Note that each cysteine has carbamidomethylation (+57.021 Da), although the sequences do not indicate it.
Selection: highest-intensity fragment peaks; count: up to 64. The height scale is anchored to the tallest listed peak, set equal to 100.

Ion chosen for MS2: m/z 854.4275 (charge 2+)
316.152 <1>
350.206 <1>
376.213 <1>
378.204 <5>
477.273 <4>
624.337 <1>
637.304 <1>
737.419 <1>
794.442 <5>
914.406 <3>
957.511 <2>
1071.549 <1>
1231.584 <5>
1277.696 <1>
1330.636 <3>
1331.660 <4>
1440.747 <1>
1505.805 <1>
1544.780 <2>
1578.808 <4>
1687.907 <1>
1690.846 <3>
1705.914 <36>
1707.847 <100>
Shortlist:
- YK(+86.04)VCNYGLTFTQK: 0.90
Mods: hydroxyisobutyrylation on K2; Chemical formula: C78H118N18O23S; Theoretical neutral mass: 1706.8338 Da; Error: +3.9 ppm; Intensity explained: 71%; Cleavages seen: 8 of 12; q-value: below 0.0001; From protein: Non-selective voltage-gated ion channel VDAC3 (Vdac3, Q60931); Position in protein: 62-74; Protein's organism: Mus musculus; Precursor neutral mass: 1706.840 Da; Residues the ladder does not order: T9-K13
Explained peaks: 624.337 = y5, 737.419 = y6, 794.442 = y7, 957.511 = y8, 1071.549 = y9, 1231.584 = y10, 1330.636 = y11, 1544.780 = y12, 378.204 = b2, 477.273 = b3, 637.304 = b4, 914.406 = b6, 350.206 = a2, 1707.847 = prec

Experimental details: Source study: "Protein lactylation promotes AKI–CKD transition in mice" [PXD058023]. The biological source of the sample is Mus musculus. The sample: material: kidney. The proteins had been digested by trypsin. What were the spectra measured on? timsTOF Pro. Fragment m/z values are singly charged equivalents where a charge could be assigned, and as recorded otherwise.